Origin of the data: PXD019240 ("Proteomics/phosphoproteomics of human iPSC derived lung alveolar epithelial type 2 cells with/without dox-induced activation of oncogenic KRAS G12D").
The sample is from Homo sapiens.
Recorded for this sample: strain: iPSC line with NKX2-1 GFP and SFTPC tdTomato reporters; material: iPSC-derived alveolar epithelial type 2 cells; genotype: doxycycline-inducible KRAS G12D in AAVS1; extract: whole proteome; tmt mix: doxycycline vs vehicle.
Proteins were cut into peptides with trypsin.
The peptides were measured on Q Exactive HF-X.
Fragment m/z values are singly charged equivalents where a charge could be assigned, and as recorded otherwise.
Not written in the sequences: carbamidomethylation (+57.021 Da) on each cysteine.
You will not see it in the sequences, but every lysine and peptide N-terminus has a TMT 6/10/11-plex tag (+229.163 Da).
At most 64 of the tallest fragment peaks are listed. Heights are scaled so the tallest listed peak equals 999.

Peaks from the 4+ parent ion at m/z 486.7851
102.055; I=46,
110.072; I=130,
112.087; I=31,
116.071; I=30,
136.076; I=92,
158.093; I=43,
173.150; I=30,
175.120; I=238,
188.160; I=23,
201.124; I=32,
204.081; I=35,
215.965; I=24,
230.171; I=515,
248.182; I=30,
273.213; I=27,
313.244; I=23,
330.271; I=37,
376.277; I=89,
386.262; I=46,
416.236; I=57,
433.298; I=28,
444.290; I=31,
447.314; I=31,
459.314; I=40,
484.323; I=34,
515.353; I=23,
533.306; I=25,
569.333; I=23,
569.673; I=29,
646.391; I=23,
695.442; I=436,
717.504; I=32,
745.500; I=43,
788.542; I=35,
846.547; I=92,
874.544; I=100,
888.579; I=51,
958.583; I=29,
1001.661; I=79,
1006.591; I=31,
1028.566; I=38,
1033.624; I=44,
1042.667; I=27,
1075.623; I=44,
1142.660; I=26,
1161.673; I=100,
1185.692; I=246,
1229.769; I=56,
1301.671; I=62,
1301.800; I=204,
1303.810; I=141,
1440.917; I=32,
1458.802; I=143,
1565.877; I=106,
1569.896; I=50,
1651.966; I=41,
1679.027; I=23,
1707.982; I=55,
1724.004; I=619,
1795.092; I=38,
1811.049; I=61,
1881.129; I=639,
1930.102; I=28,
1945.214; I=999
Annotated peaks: 175.120 = y1 +R | 695.442 = y3 +YK | 745.500 = b3 +TGK | 874.544 = b4 +E | 158.093 = y1-NH3 | 515.353 = y2-NH3 | 1006.591 = y6-CH4SO | 1185.692 = b7-CH4SO | 717.504 = a3 | 846.547 = a4 | 102.055 = imm. E | 112.087 = imm. R-NH3 | 136.076 = imm. Y | 230.171 = cleaved tag
Possible identities:
  TGKEM[Oxidation]LDYKR (0.90)
PTMs: oxidation on M5; Elemental formula: C77[13C]12H149N18[15N]3O24S; Monoisotopic mass: 1943.1119 Da; Explained intensity: 30%; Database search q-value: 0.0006; Protein match: UBX domain-containing protein 4 (UBXN4, Q92575); Neutral mass: 1943.111 Da